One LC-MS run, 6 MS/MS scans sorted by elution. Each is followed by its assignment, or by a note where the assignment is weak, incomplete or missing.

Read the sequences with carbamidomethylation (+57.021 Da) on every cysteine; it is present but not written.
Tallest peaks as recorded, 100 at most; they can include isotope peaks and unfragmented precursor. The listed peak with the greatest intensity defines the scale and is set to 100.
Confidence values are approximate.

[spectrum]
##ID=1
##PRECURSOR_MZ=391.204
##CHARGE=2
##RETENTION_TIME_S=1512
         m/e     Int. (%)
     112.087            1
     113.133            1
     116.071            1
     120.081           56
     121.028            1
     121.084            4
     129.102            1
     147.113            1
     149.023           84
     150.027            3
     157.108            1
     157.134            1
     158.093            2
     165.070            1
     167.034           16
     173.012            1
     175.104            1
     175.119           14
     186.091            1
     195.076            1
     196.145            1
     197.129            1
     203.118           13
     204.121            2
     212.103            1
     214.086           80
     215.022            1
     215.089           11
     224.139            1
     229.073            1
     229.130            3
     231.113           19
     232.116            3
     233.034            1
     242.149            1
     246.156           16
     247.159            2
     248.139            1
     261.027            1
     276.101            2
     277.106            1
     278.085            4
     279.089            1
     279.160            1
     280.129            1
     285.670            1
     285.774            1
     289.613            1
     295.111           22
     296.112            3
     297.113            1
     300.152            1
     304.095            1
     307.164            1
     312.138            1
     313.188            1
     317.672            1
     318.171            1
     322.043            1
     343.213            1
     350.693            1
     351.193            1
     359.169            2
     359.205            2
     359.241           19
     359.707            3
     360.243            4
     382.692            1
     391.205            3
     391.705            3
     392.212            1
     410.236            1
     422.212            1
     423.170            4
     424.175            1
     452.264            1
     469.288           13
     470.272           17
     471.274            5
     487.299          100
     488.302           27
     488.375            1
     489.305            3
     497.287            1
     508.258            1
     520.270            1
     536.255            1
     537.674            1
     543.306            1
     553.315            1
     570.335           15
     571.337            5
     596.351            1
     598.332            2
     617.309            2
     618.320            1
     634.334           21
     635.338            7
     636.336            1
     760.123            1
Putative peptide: FM(ox)QLAR 0.50; alternatively FM(ox)QIAR 0.50
Interpreted peaks (first sequence): {"175.12": "y1", "246.16": "y2", "359.24": "y3", "487.30": "y4", "634.33": "y5", "317.67": "y5++", "295.11": "b2", "423.17": "b3", "536.26": "b4", "157.11": "y1-H2O", "158.09": "y1-NH3", "229.13": "y2-NH3", "469.29": "y4-H2O", "470.27": "y4-NH3", "570.34": "y5-CH4SO", "617.31": "y5-NH3", "285.67": "y5-CH4SO++", "231.11": "b2-CH4SO", "359.17": "b3-CH4SO", "508.26": "a4", "359.21": "precursor-CH4SO++", "382.69": "precursor-NH3++", "391.21": "precursor++", "242.15": "internal QL", "276.10": "internal M(ox)Q", "313.19": "internal QLA", "112.09": "immonium R-NH3", "120.08": "immonium F", "121.08": "immonium F M+1", "232.12": "b2-CH4SO M+1", "247.16": "y2 M+1", "277.11": "internal M(ox)Q M+1", "296.11": "b2 M+1", "297.11": "b2 M+2", "318.17": "y5++ M+1", "360.24": "y3 M+1", "391.71": "precursor++ M+1", "424.18": "b3 M+1", "471.27": "y4-NH3 M+1", "488.30": "y4 M+1", "489.31": "y4 M+2", "571.34": "y5-CH4SO M+1", "635.34": "y5 M+1", "636.34": "y5 M+2"}

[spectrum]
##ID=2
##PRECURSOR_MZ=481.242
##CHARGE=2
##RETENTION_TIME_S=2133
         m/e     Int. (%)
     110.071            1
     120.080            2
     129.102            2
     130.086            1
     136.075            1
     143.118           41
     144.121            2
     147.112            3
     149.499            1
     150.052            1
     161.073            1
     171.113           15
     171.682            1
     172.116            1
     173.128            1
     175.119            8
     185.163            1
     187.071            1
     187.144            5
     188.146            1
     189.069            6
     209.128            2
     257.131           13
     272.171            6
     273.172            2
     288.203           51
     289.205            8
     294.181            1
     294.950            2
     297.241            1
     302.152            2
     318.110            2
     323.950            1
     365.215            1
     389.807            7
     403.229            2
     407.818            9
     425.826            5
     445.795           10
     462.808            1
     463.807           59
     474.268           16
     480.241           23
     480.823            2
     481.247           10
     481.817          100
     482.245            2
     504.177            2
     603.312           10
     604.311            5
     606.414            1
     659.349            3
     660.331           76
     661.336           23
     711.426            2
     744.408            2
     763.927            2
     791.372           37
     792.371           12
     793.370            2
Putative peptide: GLMGEAN(deam)IR 0.99
Elemental formula: C39H68N12O14S; Calculated monoisotopic mass: 960.4699 Da; Organism: Homo sapiens
Interpreted peaks: {"175.12": "y1", "288.20": "y2", "403.23": "y3", "474.27": "y4", "603.31": "y5", "660.33": "y6", "791.37": "y7", "171.11": "b2", "302.15": "b3", "143.12": "a2", "161.07": "internal MG-CO", "187.07": "internal GE", "189.07": "internal MG", "318.11": "internal MGE", "144.12": "a2 M+1", "172.12": "b2 M+1", "289.21": "y2 M+1", "604.31": "y5 M+1", "661.34": "y6 M+1", "792.37": "y7 M+1", "793.37": "y7 M+2"}

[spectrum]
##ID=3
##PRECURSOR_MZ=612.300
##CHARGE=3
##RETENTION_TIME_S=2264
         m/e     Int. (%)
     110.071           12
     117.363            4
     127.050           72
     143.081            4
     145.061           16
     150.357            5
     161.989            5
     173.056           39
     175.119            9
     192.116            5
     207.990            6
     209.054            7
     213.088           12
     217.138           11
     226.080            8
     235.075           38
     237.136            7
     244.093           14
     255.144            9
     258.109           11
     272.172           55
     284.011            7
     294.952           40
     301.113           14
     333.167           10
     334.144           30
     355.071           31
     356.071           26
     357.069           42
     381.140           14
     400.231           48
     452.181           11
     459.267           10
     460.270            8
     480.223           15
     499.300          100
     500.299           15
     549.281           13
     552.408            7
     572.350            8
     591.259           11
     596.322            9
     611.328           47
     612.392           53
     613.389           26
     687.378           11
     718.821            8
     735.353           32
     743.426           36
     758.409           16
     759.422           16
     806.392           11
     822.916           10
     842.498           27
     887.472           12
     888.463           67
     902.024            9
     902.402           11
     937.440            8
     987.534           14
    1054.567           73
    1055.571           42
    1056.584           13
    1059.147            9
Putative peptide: GDQENVHPDVMLVQPR at M+1 0.85
Elemental formula: C77H124N24O26S; Calculated monoisotopic mass: 1832.8839 Da; Organism: Homo sapiens
Interpreted peaks: {"175.12": "y1", "272.17": "y2", "400.23": "y3", "499.30": "y4", "743.43": "y6", "842.50": "y7", "1054.57": "y9", "596.32": "y10++", "173.06": "b2", "301.11": "b3", "255.14": "y2-NH3", "822.92": "y14-NH3++", "145.06": "a2", "213.09": "internal PD", "237.14": "internal VH", "244.09": "internal DQ", "258.11": "internal QE", "480.22": "internal ENVH", "110.07": "immonium H", "500.30": "y4 M+1", "1055.57": "y9 M+1", "1056.58": "y9 M+2"}

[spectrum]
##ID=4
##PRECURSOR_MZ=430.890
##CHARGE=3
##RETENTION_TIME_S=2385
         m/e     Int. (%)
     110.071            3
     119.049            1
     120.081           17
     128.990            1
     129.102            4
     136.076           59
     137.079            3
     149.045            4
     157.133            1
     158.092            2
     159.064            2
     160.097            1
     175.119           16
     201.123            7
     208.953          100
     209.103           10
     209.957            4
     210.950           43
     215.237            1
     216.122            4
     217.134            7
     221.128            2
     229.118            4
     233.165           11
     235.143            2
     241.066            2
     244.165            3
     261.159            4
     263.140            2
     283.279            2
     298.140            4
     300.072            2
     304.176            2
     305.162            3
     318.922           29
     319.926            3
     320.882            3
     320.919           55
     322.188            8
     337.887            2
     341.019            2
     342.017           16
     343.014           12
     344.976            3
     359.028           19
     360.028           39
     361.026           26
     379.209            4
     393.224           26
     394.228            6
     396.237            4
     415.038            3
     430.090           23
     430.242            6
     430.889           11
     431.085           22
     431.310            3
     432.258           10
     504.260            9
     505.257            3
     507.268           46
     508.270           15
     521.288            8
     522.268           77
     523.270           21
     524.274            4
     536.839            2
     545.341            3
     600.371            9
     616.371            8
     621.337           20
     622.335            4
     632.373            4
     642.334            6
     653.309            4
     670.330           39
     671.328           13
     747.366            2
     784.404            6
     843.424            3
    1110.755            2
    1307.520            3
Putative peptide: HALGQYVQ(deam)AFR 0.99
Elemental formula: C59H87N17O16; Calculated monoisotopic mass: 1289.6517 Da; Organism: Homo sapiens
Interpreted peaks: {"175.12": "y1", "393.22": "y3", "522.27": "y4", "621.34": "y5", "784.40": "y6", "209.10": "b2", "322.19": "b3", "379.21": "b4", "507.27": "b5", "670.33": "b6", "158.09": "y1-NH3", "305.16": "y2-NH3", "504.26": "y4-H2O", "304.18": "b3-H2O", "653.31": "b6-NH3", "642.33": "a6", "430.89": "precursor+++", "201.12": "internal VQ(deam)-CO", "229.12": "internal VQ(deam)", "235.14": "internal YV-CO", "263.14": "internal YV", "110.07": "immonium H", "120.08": "immonium F", "136.08": "immonium Y", "137.08": "immonium Y M+1", "394.23": "y3 M+1", "508.27": "b5 M+1", "523.27": "y4 M+1", "524.27": "y4 M+2", "622.34": "y5 M+1", "671.33": "b6 M+1"}

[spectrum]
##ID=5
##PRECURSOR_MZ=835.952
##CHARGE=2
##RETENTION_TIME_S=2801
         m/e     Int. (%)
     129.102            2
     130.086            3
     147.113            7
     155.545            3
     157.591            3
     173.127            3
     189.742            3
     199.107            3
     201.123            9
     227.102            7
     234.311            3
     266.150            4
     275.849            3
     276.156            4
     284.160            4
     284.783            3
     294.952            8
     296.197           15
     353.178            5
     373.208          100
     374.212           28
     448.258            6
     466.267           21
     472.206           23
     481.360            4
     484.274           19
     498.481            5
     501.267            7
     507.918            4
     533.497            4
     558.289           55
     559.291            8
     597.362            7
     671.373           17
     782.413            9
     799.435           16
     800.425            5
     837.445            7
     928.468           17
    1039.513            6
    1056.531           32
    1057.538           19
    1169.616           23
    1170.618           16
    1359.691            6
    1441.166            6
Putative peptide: ISLSTLQQ(deam)QLGQPEK 0.80; alternatively ISLSTLQQQ(deam)LGQPEK 0.20
Organism: Homo sapiens
Interpreted peaks (first sequence): {"147.11": "y1", "276.16": "y2", "373.21": "y3", "501.27": "y4", "558.29": "y5", "671.37": "y6", "799.44": "y7", "928.47": "y8", "1056.53": "y9", "1169.62": "y10", "201.12": "b2", "129.10": "y1-H2O", "130.09": "y1-NH3", "1039.51": "y9-NH3", "296.20": "b3-H2O", "484.27": "b5-H2O", "597.36": "b6-H2O", "173.13": "a2", "199.11": "internal PE-CO", "227.10": "internal PE", "374.21": "y3 M+1", "559.29": "y5 M+1", "1057.54": "y9 M+1", "1170.62": "y10 M+1"}

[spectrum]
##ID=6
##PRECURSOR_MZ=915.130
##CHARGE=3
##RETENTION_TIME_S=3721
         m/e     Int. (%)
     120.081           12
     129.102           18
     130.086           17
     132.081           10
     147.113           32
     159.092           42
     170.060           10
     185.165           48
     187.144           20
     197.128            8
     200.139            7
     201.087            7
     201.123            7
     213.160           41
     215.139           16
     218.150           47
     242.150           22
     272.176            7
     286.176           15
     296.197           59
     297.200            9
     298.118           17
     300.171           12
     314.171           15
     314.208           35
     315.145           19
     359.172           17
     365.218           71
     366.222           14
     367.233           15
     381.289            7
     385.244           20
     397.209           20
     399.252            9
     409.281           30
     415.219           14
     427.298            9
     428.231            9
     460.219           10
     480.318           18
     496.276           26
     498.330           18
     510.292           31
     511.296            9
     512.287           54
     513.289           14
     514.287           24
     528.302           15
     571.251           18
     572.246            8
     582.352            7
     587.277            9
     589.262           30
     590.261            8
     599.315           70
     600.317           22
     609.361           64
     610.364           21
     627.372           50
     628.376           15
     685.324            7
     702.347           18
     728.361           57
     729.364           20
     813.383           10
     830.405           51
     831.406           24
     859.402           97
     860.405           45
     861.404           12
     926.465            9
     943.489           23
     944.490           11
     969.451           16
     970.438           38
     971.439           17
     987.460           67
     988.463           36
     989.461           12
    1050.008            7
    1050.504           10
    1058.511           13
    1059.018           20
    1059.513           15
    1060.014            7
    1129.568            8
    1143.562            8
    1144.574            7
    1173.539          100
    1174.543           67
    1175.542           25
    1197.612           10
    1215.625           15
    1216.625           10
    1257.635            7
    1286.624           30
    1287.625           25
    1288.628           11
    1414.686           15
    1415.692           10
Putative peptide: IVTIAEPFNTELQLWQMESFFAK at M+1 0.90
Elemental formula: C129H192N28O36S; Calculated monoisotopic mass: 2741.3775 Da; Organism: Homo sapiens
Interpreted peaks: {"147.11": "y1", "218.15": "y2", "365.22": "y3", "512.29": "y4", "599.32": "y5", "728.36": "y6", "859.40": "y7", "987.46": "y8", "1173.54": "y9", "587.28": "y9++", "1286.62": "y10", "1414.69": "y11", "1058.51": "y17++", "213.16": "b2", "314.21": "b3", "498.33": "b5", "627.37": "b6", "1215.63": "b11", "129.10": "y1-H2O", "130.09": "y1-NH3", "200.14": "y2-H2O", "201.12": "y2-NH3", "969.45": "y8-H2O", "970.44": "y8-NH3", "1050.01": "y17-NH3++", "296.20": "b3-H2O", "409.28": "b4-H2O", "480.32": "b5-H2O", "609.36": "b6-H2O", "1197.61": "b11-H2O", "185.17": "a2", "187.14": "internal TI-CO", "197.13": "internal TI-H2O", "201.09": "internal AE", "215.14": "internal TI", "242.15": "internal LQ", "272.18": "internal LW-CO", "286.18": "internal TIA", "300.17": "internal LW", "314.17": "internal IAE", "315.15": "internal WQ", "359.17": "internal PFN", "385.24": "internal VTIA", "415.22": "internal TIAE", "428.23": "internal QLW", "460.22": "internal PFNT", "589.26": "internal PFNTE", "702.35": "internal PFNTEL", "120.08": "immonium F", "159.09": "immonium W", "297.20": "b3-H2O M+1", "366.22": "y3 M+1", "513.29": "y4 M+1", "590.26": "internal PFNTE M+1", "600.32": "y5 M+1", "610.36": "b6-H2O M+1", "628.38": "b6 M+1", "729.36": "y6 M+1", "860.41": "y7 M+1", "861.40": "y7 M+2", "971.44": "y8-NH3 M+1", "988.46": "y8 M+1", "989.46": "y8 M+2", "1050.50": "y17-NH3++ M+1", "1059.02": "y17++ M+1", "1059.51": "y17++ M+2", "1060.01": "y17++ M+3", "1174.54": "y9 M+1", "1175.54": "y9 M+2", "1216.63": "b11 M+1", "1287.63": "y10 M+1", "1288.63": "y10 M+2", "1415.69": "y11 M+1"}

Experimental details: Derived from Homo sapiens. The peptides come from proteins digested with trypsin. MS2 fragmentation method: HCD.